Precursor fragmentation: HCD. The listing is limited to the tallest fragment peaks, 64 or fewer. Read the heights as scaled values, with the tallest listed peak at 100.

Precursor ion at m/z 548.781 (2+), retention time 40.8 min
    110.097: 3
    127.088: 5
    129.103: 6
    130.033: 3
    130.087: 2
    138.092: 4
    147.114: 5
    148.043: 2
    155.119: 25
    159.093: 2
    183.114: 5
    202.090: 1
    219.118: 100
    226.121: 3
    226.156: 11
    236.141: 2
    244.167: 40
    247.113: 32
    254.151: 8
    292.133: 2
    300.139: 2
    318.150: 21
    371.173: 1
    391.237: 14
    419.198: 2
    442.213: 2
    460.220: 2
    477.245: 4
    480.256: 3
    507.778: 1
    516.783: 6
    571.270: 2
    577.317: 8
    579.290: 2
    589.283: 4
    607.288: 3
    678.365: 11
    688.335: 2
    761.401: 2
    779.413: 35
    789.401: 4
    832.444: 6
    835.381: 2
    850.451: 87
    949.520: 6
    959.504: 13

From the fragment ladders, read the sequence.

For the precursor at m/z 548.781 in charge state 2+, the neutral mass is 1095.547 Da.

y ladder from the C-terminus, baseline water + proton = 19.018:
y1 147.114: +128.096 = K
y2 244.167: +97.053 = P
y3 391.237: +147.070 = F
y4 577.317: +186.080 = W
y5 678.365: +101.048 = T
y6 779.413: +101.048 = T
y7 850.451: +71.038 = A
y8 949.520: +99.069 = V
What is left from the last y ion to MH+: 147.03 = M(+15.99)

b-ion ladder, read starting at the N-terminus, from a single proton (1.007):
b2 247.113: +246.106 = a gap that may be M(+15.99) + V (this step gives no order)
b3 318.150: +71.037 = A
b4 419.198: +101.048 = T

So the match is M(+15.99)VATTWFPK, and its mass works out to 1095.542 Da.

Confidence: 0.99
Interpreted peaks: 129.103 -> y1-H2O; 130.087 -> y1-NH3; 147.114 -> y1; 159.093 -> imm(W); 183.114 -> b2-CH4SO; 219.118 -> a2; 226.156 -> y2-H2O; 244.167 -> y2; 247.113 -> b2; 254.151 -> b3-CH4SO; 300.139 -> b3-H2O; 318.150 -> b3; 391.237 -> y3; 419.198 -> b4; 460.220 -> ATTW internal; 516.783 -> precursor-CH4SO++; 577.317 -> y4; 678.365 -> y5; 761.401 -> y6-H2O; 779.413 -> y6; 789.401 -> b7-CH4SO; 832.444 -> y7-H2O; 835.381 -> b7-H2O; 850.451 -> y7; 949.520 -> y8